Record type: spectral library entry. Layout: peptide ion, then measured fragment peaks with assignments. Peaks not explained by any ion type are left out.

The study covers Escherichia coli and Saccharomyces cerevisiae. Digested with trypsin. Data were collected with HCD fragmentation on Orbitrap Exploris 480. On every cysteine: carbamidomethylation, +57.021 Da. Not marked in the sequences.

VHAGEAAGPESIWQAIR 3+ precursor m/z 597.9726
(155.082,0.073) = int. GP
(159.092,0.269) = W immonium
(175.119,0.173) = y1
(199.108,0.092) = int. PE-CO
(227.102,0.185) = int. PE
(237.135,0.157) = b2
(284.125,0.076) = int. GPE
(288.204,0.069) = y2
(296.125,0.122) = int. PES-H2O
(308.171,0.079) = b3
(314.135,0.079) = int. PES
(359.239,0.177) = y3
(470.272,0.062) = y4-NH3
(487.297,0.248) = y4
(494.233,0.081) = b5
(565.269,0.180) = b6
(608.313,0.065) = a7
(636.307,0.196) = b7
(673.378,1.000) = y5
(693.331,0.515) = b8
(786.460,0.171) = y6
(873.495,0.348) = y7
(919.428,0.061) = b10
(988.435,0.167) = b11-H2O
(1002.542,0.110) = y8
(1006.453,0.096) = b11
(1119.547,0.072) = b12
Probability: 90%

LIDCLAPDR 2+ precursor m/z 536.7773
(133.043,0.020) = C(cam) immonium
(175.119,0.217) = y1
(199.180,0.768) = a2
(201.123,0.020) = int. ID-CO
(227.175,0.181) = b2
(229.118,0.040) = int. ID
(248.071,0.023) = int. DC-CO
(274.123,0.020) = int. CL
(276.065,0.068) = int. DC
(342.202,0.049) = b3
(370.173,0.104) = y3-NH3
(387.199,0.205) = y3
(389.147,0.075) = int. IDC
(441.210,0.022) = y4-NH3
(458.236,0.325) = y4
(460.187,0.033) = int. DCLA
(502.234,0.023) = b4
(571.320,0.208) = y5
(731.350,0.324) = y6
(846.377,1.000) = y7
(959.466,0.103) = y8
Probability: 99%

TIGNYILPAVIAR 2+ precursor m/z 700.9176
(175.120,0.206) = y1
(187.144,1.000) = a2
(215.139,0.252) = b2
(386.205,0.138) = b4
(626.401,0.720) = y6
(662.353,0.178) = b6
(739.485,0.475) = y7
(758.416,0.191) = b7-NH3
(852.567,0.507) = y8
(1015.629,0.225) = y9
(1186.694,0.548) = y11
Probability: 99%

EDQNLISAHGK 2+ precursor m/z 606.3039
(204.134,0.230) = y2
(227.067,0.291) = b2-H2O
(244.093,0.305) = int. DQ
(296.136,0.149) = int. SAH
(341.193,0.468) = y3
(355.127,0.278) = b3-H2O
(412.232,0.239) = y4
(469.168,0.319) = b4-H2O
(475.762,0.155) = y9-NH3++
(487.174,0.113) = b4
(499.264,1.000) = y5
(582.250,0.135) = b5-H2O
(612.346,0.965) = y6
(725.432,0.322) = y7
(839.471,0.448) = y8
Probability: 99%

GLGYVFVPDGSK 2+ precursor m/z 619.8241
(120.081,1.000) = F immonium
(129.102,0.290) = y1-H2O
(136.076,0.505) = Y immonium
(143.118,0.497) = a2
(147.112,0.184) = y1
(171.112,0.330) = b2
(228.135,0.170) = b3
(291.167,0.311) = y3
(406.195,0.188) = y4
(503.246,0.921) = y5
(602.317,0.158) = y6
(749.382,0.358) = y7
(830.433,0.379) = y8-H2O
(848.450,0.266) = y8
Probability: 99%